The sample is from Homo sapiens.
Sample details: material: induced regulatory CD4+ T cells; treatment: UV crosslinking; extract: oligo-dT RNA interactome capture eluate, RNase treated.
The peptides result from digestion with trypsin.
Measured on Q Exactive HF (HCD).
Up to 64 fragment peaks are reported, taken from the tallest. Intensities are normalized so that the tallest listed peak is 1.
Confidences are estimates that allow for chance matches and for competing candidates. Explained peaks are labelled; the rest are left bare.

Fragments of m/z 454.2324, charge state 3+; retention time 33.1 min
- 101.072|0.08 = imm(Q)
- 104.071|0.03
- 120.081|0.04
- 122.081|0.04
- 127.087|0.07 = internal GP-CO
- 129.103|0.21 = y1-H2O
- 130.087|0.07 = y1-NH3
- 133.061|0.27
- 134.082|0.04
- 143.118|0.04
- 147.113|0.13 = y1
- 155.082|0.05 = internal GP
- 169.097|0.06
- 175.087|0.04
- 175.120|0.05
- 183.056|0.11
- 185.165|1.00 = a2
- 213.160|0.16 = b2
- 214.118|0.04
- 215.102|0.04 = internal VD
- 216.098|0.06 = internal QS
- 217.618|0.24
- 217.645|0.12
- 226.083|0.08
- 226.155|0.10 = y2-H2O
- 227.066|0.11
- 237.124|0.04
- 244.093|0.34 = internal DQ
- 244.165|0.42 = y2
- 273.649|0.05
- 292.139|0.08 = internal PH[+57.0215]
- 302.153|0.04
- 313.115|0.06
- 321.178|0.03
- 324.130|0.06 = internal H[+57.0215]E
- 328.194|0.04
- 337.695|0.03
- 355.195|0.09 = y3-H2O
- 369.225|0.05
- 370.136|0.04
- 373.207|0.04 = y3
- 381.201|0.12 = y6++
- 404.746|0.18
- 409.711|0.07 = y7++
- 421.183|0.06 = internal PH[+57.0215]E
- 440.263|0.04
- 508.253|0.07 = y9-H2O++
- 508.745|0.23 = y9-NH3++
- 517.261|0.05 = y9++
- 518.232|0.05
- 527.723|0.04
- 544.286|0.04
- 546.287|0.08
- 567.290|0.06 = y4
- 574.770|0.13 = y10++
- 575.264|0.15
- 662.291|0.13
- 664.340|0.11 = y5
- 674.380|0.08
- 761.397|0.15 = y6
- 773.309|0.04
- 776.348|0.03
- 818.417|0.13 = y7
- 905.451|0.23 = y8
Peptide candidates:
  LVDQSGPPH[+57.0215]EPK (probable, 90%)
PTMs: carbamidomethylation on H9
Molecular formula: C59H93N17O20
Theoretical neutral mass: 1359.6783 Da
Mass error: -2.1 ppm
Matched intensity: 63%
Neutral mass: 1359.675 Da
Order not fixed by the main ion series: L1-V2